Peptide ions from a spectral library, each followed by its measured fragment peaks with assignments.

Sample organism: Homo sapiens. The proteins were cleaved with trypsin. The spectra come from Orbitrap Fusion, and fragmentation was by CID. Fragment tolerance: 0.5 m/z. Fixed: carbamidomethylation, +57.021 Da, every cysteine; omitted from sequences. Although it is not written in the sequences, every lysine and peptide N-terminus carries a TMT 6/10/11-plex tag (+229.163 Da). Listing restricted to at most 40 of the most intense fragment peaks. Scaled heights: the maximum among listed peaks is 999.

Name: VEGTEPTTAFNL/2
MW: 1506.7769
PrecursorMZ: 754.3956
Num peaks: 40
246.05 60 y2
376.16 118 y3-NH3
393.14 158 y3
504.97 70
513.76 81
537.62 59
549.26 721
558.22 230
565.21 68 y5
604.38 113
616.40 57 b4
622.77 60
631.73 436
632.36 82
633.27 80
664.97 102
679.99 73
688.65 83
689.26 112
715.57 57
723.67 62
727.73 65
733.47 281
736.56 266
737.50 74
739.51 55
742.26 129
743.16 65
745.41 999
746.33 102
763.38 310 y7
828.74 98
829.47 94
835.89 70
844.06 82
935.77 53
943.40 186 b7
1044.46 158 b8
1115.50 490 b9
1262.57 488 b10
Match confidence: 99%

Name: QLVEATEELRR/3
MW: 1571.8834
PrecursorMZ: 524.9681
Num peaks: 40
175.04 120 y1
222.67 134 y3^2
230.13 54
274.05 76
287.24 126 y4^2
358.21 103 b1
376.18 60
402.30 56 y6^2
417.68 50
427.24 91 y3-NH3 or b6-H2O^2
437.77 685 y7^2
471.30 234 b2
478.29 47
491.74 46 b7-H2O^2
504.10 80
507.17 75
509.42 48
510.48 222
513.34 90
515.99 161
519.03 335 parent-H2O^3
556.26 100 y4-NH3 or b8-H2O^2
570.33 205 b3
571.34 78 b3 13C
608.49 137 y10^2
609.84 152
663.61 49
685.37 121 y5-NH3
686.28 72
699.57 999 b10^2 or b4
700.38 386
708.08 146
709.00 588
709.98 233
770.39 83 b5
775.46 51
786.33 62 y6-NH3
857.46 51 y7-NH3
1000.52 44 b7
1129.56 55 b8
Match confidence: 99%

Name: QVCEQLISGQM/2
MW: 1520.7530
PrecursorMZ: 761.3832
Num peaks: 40
273.08 74
276.16 30
335.05 34 y3
376.16 35
386.14 36
405.12 49 y4-NH3
422.13 228 y4
457.30 45 b2
494.26 159
535.25 86 y5
550.80 405
585.25 35
594.31 206
610.94 48
613.84 76
643.30 32
648.27 42 y6
677.73 32
686.80 97
714.34 36
717.67 34
735.19 49
740.42 36
743.43 109
746.30 45 b4
749.35 37
752.44 241 parent-H2O^2
776.08 30
808.35 77
874.37 70 b5
879.45 34
900.32 32
987.47 243 b6
1065.39 34 y9
1100.51 999 b7
1101.40 95 b7 13C
1187.56 193 b8
1244.60 75 b9
1245.63 31 b9 13C
1246.56 68
Match confidence: 99%